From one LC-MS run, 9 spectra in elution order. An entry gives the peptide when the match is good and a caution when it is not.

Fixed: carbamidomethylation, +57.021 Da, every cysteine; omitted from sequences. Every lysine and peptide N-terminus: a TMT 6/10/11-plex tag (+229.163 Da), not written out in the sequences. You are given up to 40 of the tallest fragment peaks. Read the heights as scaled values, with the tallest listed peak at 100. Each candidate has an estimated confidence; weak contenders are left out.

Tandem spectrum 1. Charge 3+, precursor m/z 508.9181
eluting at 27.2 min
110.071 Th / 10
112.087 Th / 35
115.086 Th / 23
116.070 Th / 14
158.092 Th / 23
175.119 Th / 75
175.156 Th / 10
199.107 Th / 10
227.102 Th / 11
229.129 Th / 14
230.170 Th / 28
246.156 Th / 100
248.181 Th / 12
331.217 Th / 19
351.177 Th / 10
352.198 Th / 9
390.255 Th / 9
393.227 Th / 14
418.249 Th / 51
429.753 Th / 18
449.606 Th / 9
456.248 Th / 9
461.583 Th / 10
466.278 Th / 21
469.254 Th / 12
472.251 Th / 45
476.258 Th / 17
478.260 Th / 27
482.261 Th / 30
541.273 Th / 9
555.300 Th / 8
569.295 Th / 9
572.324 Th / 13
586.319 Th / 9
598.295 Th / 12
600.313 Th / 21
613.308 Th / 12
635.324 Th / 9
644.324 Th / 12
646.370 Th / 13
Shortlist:
1. TSPGGRTS[Phospho]PEAR (95%)
PTMs: phosphorylation on S8
Formula: C56[13C]4H103N19[15N]O24P
Theoretical neutral mass: 1523.7296 Da
Precursor error: +1.9 ppm
Explained intensity: 64%
Assignments:
110.071 Th / 10 = ?
112.087 Th / 35 = imm R-NH3
115.086 Th / 23 = ?
116.070 Th / 14 = ?
158.092 Th / 23 = y1-NH3
175.119 Th / 75 = y1
175.156 Th / 10 = ?
199.107 Th / 10 = int. PE-CO
227.102 Th / 11 = int. PE
229.129 Th / 14 = y2-NH3
230.170 Th / 28 = tag ion
246.156 Th / 100 = y2
248.181 Th / 12 = ?
331.217 Th / 19 = b1
351.177 Th / 10 = ?
352.198 Th / 9 = ?
390.255 Th / 9 = a2
393.227 Th / 14 = b6++
418.249 Th / 51 = b2
429.753 Th / 18 = ?
449.606 Th / 9 = ?
456.248 Th / 9 = ?
461.583 Th / 10 = ?
466.278 Th / 21 = ?
469.254 Th / 12 = int. PGGRT
472.251 Th / 45 = y4
476.258 Th / 17 = precursor-H3PO4+++
478.260 Th / 27 = b8-H3PO4++
482.261 Th / 30 = ?
541.273 Th / 9 = y5-H3PO4
555.300 Th / 8 = ?
569.295 Th / 9 = ?
572.324 Th / 13 = b4
586.319 Th / 9 = ?
598.295 Th / 12 = ?
600.313 Th / 21 = ?
613.308 Th / 12 = ?
635.324 Th / 9 = ?
644.324 Th / 12 = ?
646.370 Th / 13 = ?

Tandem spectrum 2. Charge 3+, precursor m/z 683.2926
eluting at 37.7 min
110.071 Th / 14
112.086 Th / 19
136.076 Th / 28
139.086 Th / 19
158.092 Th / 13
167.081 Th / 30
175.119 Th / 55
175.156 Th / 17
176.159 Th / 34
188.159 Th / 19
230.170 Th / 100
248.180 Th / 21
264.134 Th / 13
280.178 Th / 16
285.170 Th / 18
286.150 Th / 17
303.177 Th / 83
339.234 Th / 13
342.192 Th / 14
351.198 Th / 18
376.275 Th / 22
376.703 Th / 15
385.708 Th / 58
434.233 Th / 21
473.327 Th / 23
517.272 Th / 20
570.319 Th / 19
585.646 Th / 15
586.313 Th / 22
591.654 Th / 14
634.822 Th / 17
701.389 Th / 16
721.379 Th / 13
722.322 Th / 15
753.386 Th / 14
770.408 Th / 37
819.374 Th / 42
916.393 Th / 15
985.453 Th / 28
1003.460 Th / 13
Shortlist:
1. RNSNS[Phospho]PPS[Phospho]PSSMNQR (95%)
PTMs: phosphorylation on S5 and phosphorylation on S8
Formula: C72[13C]4H129N26[15N]O33P2S
Theoretical neutral mass: 2046.8547 Da
Precursor error: +0.6 ppm
Explained intensity: 57%
Assignments:
110.071 Th / 14 = ?
112.086 Th / 19 = imm R-NH3
136.076 Th / 28 = ?
139.086 Th / 19 = ?
158.092 Th / 13 = y1-NH3
167.081 Th / 30 = ?
175.119 Th / 55 = y1
175.156 Th / 17 = ?
176.159 Th / 34 = ?
188.159 Th / 19 = ?
230.170 Th / 100 = tag ion
248.180 Th / 21 = ?
264.134 Th / 13 = ?
280.178 Th / 16 = ?
285.170 Th / 18 = b3-H2O++
286.150 Th / 17 = y2-NH3
303.177 Th / 83 = y2
339.234 Th / 13 = ?
342.192 Th / 14 = b4-H2O++
351.198 Th / 18 = b4++
376.275 Th / 22 = ?
376.703 Th / 15 = ?
385.708 Th / 58 = b5-H3PO4++
434.233 Th / 21 = b6-H3PO4++
473.327 Th / 23 = ?
517.272 Th / 20 = ?
570.319 Th / 19 = b3-NH3
585.646 Th / 15 = ?
586.313 Th / 22 = ?
591.654 Th / 14 = ?
634.822 Th / 17 = ?
701.389 Th / 16 = b4
721.379 Th / 13 = ?
722.322 Th / 15 = y6
753.386 Th / 14 = ?
770.408 Th / 37 = b5-H3PO4
819.374 Th / 42 = y7
916.393 Th / 15 = ?
985.453 Th / 28 = y9-H3PO4
1003.460 Th / 13 = ?

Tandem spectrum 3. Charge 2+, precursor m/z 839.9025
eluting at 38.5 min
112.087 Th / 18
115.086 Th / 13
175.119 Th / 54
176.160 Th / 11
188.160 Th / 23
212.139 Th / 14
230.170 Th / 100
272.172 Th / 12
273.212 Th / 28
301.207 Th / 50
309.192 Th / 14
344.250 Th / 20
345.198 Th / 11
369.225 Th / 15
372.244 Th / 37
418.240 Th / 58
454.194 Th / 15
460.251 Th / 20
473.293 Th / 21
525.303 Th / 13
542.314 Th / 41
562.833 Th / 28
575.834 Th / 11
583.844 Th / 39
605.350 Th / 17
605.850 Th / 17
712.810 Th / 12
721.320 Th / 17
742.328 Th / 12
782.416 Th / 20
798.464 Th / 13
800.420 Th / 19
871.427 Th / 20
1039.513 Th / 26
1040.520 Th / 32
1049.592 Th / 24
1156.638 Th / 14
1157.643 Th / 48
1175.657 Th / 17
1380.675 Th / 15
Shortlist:
1. AATS[Phospho]PAPGPSDATAR (99%)
PTMs: phosphorylation on S4
Formula: C64[13C]4H113N19[15N]O27P
Theoretical neutral mass: 1677.7926 Da
Precursor error: -1.3 ppm
Explained intensity: 53%
Assignments:
112.087 Th / 18 = imm R-NH3
115.086 Th / 13 = ?
175.119 Th / 54 = y1
176.160 Th / 11 = ?
188.160 Th / 23 = ?
212.139 Th / 14 = ?
230.170 Th / 100 = tag ion
272.172 Th / 12 = ?
273.212 Th / 28 = a1
301.207 Th / 50 = b1
309.192 Th / 14 = ?
344.250 Th / 20 = a2
345.198 Th / 11 = ?
369.225 Th / 15 = ?
372.244 Th / 37 = b2
418.240 Th / 58 = y4
454.194 Th / 15 = int. PGPSD
460.251 Th / 20 = ?
473.293 Th / 21 = b3
525.303 Th / 13 = ?
542.314 Th / 41 = b4-H3PO4
562.833 Th / 28 = ?
575.834 Th / 11 = ?
583.844 Th / 39 = ?
605.350 Th / 17 = ?
605.850 Th / 17 = ?
712.810 Th / 12 = ?
721.320 Th / 17 = ?
742.328 Th / 12 = ?
782.416 Th / 20 = ?
798.464 Th / 13 = ?
800.420 Th / 19 = ?
871.427 Th / 20 = y9
1039.513 Th / 26 = y11
1040.520 Th / 32 = y11 isotope
1049.592 Th / 24 = ?
1156.638 Th / 14 = ?
1157.643 Th / 48 = ?
1175.657 Th / 17 = ?
1380.675 Th / 15 = ?

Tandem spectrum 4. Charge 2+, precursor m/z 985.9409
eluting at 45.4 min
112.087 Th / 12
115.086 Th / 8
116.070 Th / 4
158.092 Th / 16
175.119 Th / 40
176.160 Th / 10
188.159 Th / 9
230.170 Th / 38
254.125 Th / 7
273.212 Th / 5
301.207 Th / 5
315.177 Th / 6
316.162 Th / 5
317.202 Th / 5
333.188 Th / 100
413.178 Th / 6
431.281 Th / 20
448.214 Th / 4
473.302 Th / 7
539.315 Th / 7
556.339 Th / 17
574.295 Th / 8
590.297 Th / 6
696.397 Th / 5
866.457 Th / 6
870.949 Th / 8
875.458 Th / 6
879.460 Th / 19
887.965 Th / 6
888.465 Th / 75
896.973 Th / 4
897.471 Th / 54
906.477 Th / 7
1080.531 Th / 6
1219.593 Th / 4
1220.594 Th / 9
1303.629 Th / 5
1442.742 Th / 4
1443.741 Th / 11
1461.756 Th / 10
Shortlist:
1. SRT[Phospho]ASGSSVTS[Phospho]LDGTR (20%)
2. SRT[Phospho]ASGSS[Phospho]VTSLDGTR (15%)
3. SRT[Phospho]ASGSSVT[Phospho]SLDGTR (10%)
4. SRT[Phospho]ASGS[Phospho]SVTSLDGTR (10%)
Assignments, taking the likeliest candidate:
112.087 Th / 12 = imm R-NH3
115.086 Th / 8 = ?
116.070 Th / 4 = ?
158.092 Th / 16 = y1-NH3
175.119 Th / 40 = y1
176.160 Th / 10 = ?
188.159 Th / 9 = ?
230.170 Th / 38 = tag ion
254.125 Th / 7 = ?
273.212 Th / 5 = ?
301.207 Th / 5 = ?
315.177 Th / 6 = y3-H2O
316.162 Th / 5 = y3-NH3
317.202 Th / 5 = b1
333.188 Th / 100 = y3
413.178 Th / 6 = ?
431.281 Th / 20 = ?
448.214 Th / 4 = y4
473.302 Th / 7 = b2
539.315 Th / 7 = ?
556.339 Th / 17 = b3-H3PO4
574.295 Th / 8 = ?
590.297 Th / 6 = ?
696.397 Th / 5 = ?
866.457 Th / 6 = ?
870.949 Th / 8 = ?
875.458 Th / 6 = ?
879.460 Th / 19 = ?
887.965 Th / 6 = ?
888.465 Th / 75 = ?
896.973 Th / 4 = ?
897.471 Th / 54 = ?
906.477 Th / 7 = ?
1080.531 Th / 6 = ?
1219.593 Th / 4 = y13-H3PO4
1220.594 Th / 9 = ?
1303.629 Th / 5 = ?
1442.742 Th / 4 = ?
1443.741 Th / 11 = ?
1461.756 Th / 10 = ?

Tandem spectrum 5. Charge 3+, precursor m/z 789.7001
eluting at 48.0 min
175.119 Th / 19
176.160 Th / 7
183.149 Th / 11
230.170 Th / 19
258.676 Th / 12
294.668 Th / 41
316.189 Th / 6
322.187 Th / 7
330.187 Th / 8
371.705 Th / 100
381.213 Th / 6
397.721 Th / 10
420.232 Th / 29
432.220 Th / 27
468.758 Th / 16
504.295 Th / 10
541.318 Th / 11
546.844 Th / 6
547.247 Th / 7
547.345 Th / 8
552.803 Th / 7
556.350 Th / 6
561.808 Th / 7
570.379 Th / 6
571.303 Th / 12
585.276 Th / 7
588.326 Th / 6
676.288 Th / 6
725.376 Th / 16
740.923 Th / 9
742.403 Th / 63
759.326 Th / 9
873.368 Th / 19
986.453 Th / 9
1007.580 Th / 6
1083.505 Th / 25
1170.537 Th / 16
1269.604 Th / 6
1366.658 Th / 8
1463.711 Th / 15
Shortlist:
1. SRDAT[Phospho]PPVSPINM[Oxidation]EDQER (99%)
PTMs: phosphorylation on T5 and oxidation on M13
Formula: C91[13C]4H157N27[15N]O38PS
Theoretical neutral mass: 2366.0776 Da
Precursor error: +0.3 ppm
Explained intensity: 76%
Assignments:
175.119 Th / 19 = y1
176.160 Th / 7 = ?
183.149 Th / 11 = ?
230.170 Th / 19 = tag ion
258.676 Th / 12 = ?
294.668 Th / 41 = b3++
316.189 Th / 6 = ?
322.187 Th / 7 = ?
330.187 Th / 8 = b4++
371.705 Th / 100 = b5-H3PO4++
381.213 Th / 6 = int. PPVS
397.721 Th / 10 = ?
420.232 Th / 29 = b6-H3PO4++
432.220 Th / 27 = y3
468.758 Th / 16 = b7-H3PO4++
504.295 Th / 10 = ?
541.318 Th / 11 = ?
546.844 Th / 6 = ?
547.247 Th / 7 = y4
547.345 Th / 8 = ?
552.803 Th / 7 = ?
556.350 Th / 6 = ?
561.808 Th / 7 = b9-H3PO4++
570.379 Th / 6 = ?
571.303 Th / 12 = b3-NH3
585.276 Th / 7 = ?
588.326 Th / 6 = b3
676.288 Th / 6 = y5
725.376 Th / 16 = ?
740.923 Th / 9 = ?
742.403 Th / 63 = b5-H3PO4
759.326 Th / 9 = y6-CH4SO
873.368 Th / 19 = y7-CH4SO
986.453 Th / 9 = y8-CH4SO
1007.580 Th / 6 = ?
1083.505 Th / 25 = y9-CH4SO
1170.537 Th / 16 = y10-CH4SO
1269.604 Th / 6 = y11-CH4SO
1366.658 Th / 8 = y12-CH4SO
1463.711 Th / 15 = y13-CH4SO

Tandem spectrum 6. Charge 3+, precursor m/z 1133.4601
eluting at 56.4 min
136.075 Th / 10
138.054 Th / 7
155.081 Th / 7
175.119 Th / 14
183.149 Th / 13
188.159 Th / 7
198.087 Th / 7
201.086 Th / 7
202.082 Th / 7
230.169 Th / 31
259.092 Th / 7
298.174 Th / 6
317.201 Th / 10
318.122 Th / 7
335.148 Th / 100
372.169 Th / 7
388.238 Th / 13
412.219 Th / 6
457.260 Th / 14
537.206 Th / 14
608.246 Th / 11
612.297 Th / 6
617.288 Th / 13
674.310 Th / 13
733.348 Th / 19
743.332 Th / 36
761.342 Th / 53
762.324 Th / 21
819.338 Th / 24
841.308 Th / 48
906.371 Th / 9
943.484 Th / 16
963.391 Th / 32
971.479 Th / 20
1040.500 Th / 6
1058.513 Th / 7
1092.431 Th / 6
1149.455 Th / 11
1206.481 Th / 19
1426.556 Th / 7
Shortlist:
1. SAS[Phospho]CGSPLSGGAEEASGGTGYGGEGSGPGASDCR (99%)
PTMs: phosphorylation on S3
Formula: C127[13C]4H206N40[15N]O59PS2
Theoretical neutral mass: 3397.3663 Da
Precursor error: -2.3 ppm
Explained intensity: 81%
Assignments:
136.075 Th / 10 = imm Y
138.054 Th / 7 = ?
155.081 Th / 7 = int. GP
175.119 Th / 14 = y1
183.149 Th / 13 = ?
188.159 Th / 7 = ?
198.087 Th / 7 = ?
201.086 Th / 7 = int. AE
202.082 Th / 7 = int. SGG
230.169 Th / 31 = tag ion
259.092 Th / 7 = int. EE
298.174 Th / 6 = int. SPL
317.201 Th / 10 = b1
318.122 Th / 7 = y2-NH3
335.148 Th / 100 = y2
372.169 Th / 7 = ?
388.238 Th / 13 = b2
412.219 Th / 6 = int. PLSGG
457.260 Th / 14 = b3-H3PO4
537.206 Th / 14 = y4
608.246 Th / 11 = y5
612.297 Th / 6 = ?
617.288 Th / 13 = b4-H3PO4
674.310 Th / 13 = b5-H3PO4
733.348 Th / 19 = ?
743.332 Th / 36 = ?
761.342 Th / 53 = b6-H3PO4
762.324 Th / 21 = y7
819.338 Th / 24 = y8
841.308 Th / 48 = b6-H2O
906.371 Th / 9 = y9
943.484 Th / 16 = ?
963.391 Th / 32 = y10
971.479 Th / 20 = b8-H3PO4
1040.500 Th / 6 = ?
1058.513 Th / 7 = b9-H3PO4
1092.431 Th / 6 = y11
1149.455 Th / 11 = y12
1206.481 Th / 19 = y13
1426.556 Th / 7 = y15

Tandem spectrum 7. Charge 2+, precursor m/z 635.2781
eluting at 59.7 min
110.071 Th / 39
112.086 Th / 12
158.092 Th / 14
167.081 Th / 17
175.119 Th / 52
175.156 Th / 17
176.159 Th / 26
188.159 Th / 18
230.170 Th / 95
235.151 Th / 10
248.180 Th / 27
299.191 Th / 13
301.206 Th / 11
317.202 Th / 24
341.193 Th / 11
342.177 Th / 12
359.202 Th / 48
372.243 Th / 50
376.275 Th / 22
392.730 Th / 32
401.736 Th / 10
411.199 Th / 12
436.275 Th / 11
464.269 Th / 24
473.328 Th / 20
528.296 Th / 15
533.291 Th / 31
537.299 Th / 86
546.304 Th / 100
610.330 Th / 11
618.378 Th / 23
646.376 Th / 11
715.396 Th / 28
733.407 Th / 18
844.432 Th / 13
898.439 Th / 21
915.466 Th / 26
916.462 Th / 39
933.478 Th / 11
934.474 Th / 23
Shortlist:
1. SFS[Phospho]IS[Phospho]PSR (90%)
PTMs: phosphorylation on S3 and phosphorylation on S5
Formula: C46[13C]4H83N12[15N]O21P2
Theoretical neutral mass: 1268.5406 Da
Precursor error: +0.8 ppm
Explained intensity: 32%
Assignments:
110.071 Th / 39 = ?
112.086 Th / 12 = imm R-NH3
158.092 Th / 14 = y1-NH3
167.081 Th / 17 = ?
175.119 Th / 52 = y1
175.156 Th / 17 = ?
176.159 Th / 26 = ?
188.159 Th / 18 = ?
230.170 Th / 95 = tag ion
235.151 Th / 10 = ?
248.180 Th / 27 = ?
299.191 Th / 13 = ?
301.206 Th / 11 = ?
317.202 Th / 24 = b1
341.193 Th / 11 = y3-H2O
342.177 Th / 12 = y3-NH3
359.202 Th / 48 = y3
372.243 Th / 50 = ?
376.275 Th / 22 = ?
392.730 Th / 32 = ?
401.736 Th / 10 = ?
411.199 Th / 12 = ?
436.275 Th / 11 = a2
464.269 Th / 24 = b2
473.328 Th / 20 = ?
528.296 Th / 15 = ?
533.291 Th / 31 = b3-H3PO4
537.299 Th / 86 = ?
546.304 Th / 100 = ?
610.330 Th / 11 = ?
618.378 Th / 23 = ?
646.376 Th / 11 = b4-H3PO4
715.396 Th / 28 = ?
733.407 Th / 18 = ?
844.432 Th / 13 = ?
898.439 Th / 21 = ?
915.466 Th / 26 = ?
916.462 Th / 39 = ?
933.478 Th / 11 = ?
934.474 Th / 23 = ?

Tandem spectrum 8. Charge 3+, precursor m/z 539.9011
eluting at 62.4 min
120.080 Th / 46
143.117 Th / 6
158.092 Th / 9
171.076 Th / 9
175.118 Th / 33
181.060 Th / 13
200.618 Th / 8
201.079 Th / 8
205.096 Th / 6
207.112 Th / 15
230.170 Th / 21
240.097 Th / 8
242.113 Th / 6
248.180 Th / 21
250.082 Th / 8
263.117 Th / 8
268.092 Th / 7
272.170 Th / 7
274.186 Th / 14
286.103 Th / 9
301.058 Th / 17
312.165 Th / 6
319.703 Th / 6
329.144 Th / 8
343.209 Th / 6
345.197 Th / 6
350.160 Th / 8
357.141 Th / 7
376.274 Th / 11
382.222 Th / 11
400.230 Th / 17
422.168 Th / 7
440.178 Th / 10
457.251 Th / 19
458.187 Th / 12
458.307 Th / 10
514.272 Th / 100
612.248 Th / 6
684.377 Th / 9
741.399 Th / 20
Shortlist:
1. LGTS[Phospho]S[Phospho]GGDPGGAPR (40%)
2. LGT[Phospho]S[Phospho]SGGDPGGAPR (25%)
3. LGT[Phospho]SS[Phospho]GGDPGGAPR (25%)
Assignments, taking the likeliest candidate:
120.080 Th / 46 = ?
143.117 Th / 6 = ?
158.092 Th / 9 = y1-NH3
171.076 Th / 9 = ?
175.118 Th / 33 = y1
181.060 Th / 13 = ?
200.618 Th / 8 = y4++
201.079 Th / 8 = ?
205.096 Th / 6 = ?
207.112 Th / 15 = ?
230.170 Th / 21 = tag ion
240.097 Th / 8 = ?
242.113 Th / 6 = ?
248.180 Th / 21 = ?
250.082 Th / 8 = ?
263.117 Th / 8 = ?
268.092 Th / 7 = ?
272.170 Th / 7 = y2
274.186 Th / 14 = ?
286.103 Th / 9 = ?
301.058 Th / 17 = ?
312.165 Th / 6 = ?
319.703 Th / 6 = ?
329.144 Th / 8 = ?
343.209 Th / 6 = y3
345.197 Th / 6 = ?
350.160 Th / 8 = ?
357.141 Th / 7 = ?
376.274 Th / 11 = ?
382.222 Th / 11 = ?
400.230 Th / 17 = y4
422.168 Th / 7 = ?
440.178 Th / 10 = ?
457.251 Th / 19 = y5
458.187 Th / 12 = ?
458.307 Th / 10 = ?
514.272 Th / 100 = ?
612.248 Th / 6 = ?
684.377 Th / 9 = ?
741.399 Th / 20 = ?

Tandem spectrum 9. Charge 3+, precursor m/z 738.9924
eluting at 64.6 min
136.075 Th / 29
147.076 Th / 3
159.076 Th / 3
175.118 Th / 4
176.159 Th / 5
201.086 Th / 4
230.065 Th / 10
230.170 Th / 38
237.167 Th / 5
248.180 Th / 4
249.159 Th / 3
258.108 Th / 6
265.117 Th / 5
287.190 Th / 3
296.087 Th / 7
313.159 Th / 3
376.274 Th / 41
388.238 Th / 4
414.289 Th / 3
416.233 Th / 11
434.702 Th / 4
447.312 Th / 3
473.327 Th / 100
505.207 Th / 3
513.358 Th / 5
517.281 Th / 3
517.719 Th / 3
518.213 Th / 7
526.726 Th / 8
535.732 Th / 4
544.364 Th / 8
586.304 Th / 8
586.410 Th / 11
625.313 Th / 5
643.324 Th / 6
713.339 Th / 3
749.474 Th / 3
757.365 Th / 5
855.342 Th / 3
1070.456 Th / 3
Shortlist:
1. GETS[Phospho]GNES[Phospho]DAEYLPK (95%)
PTMs: phosphorylation on S4 and phosphorylation on S8
Formula: C82[13C]8H143N19[15N]2O39P2
Theoretical neutral mass: 2213.9536 Da
Precursor error: +0.8 ppm
Explained intensity: 71%
Assignments:
136.075 Th / 29 = imm Y
147.076 Th / 3 = ?
159.076 Th / 3 = ?
175.118 Th / 4 = ?
176.159 Th / 5 = ?
201.086 Th / 4 = int. AE
230.065 Th / 10 = ?
230.170 Th / 38 = tag ion
237.167 Th / 5 = y2++
248.180 Th / 4 = ?
249.159 Th / 3 = ?
258.108 Th / 6 = ?
265.117 Th / 5 = ?
287.190 Th / 3 = b1
296.087 Th / 7 = ?
313.159 Th / 3 = ?
376.274 Th / 41 = y1
388.238 Th / 4 = a2
414.289 Th / 3 = ?
416.233 Th / 11 = b2
434.702 Th / 4 = ?
447.312 Th / 3 = ?
473.327 Th / 100 = y2
505.207 Th / 3 = ?
513.358 Th / 5 = ?
517.281 Th / 3 = b3
517.719 Th / 3 = ?
518.213 Th / 7 = ?
526.726 Th / 8 = ?
535.732 Th / 4 = ?
544.364 Th / 8 = ?
586.304 Th / 8 = b4-H3PO4
586.410 Th / 11 = y3
625.313 Th / 5 = ?
643.324 Th / 6 = b5-H3PO4
713.339 Th / 3 = ?
749.474 Th / 3 = y4
757.365 Th / 5 = b6-H3PO4
855.342 Th / 3 = b6
1070.456 Th / 3 = ?

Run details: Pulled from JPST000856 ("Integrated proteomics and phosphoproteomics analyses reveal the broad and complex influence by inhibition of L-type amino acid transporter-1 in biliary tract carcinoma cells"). Derived from Homo sapiens. The sample: strain: KKU-213; material: biliary tract cancer cells; extract: IMAC phosphopeptide enrichment. Digestion: trypsin. These spectra were measured on Q Exactive.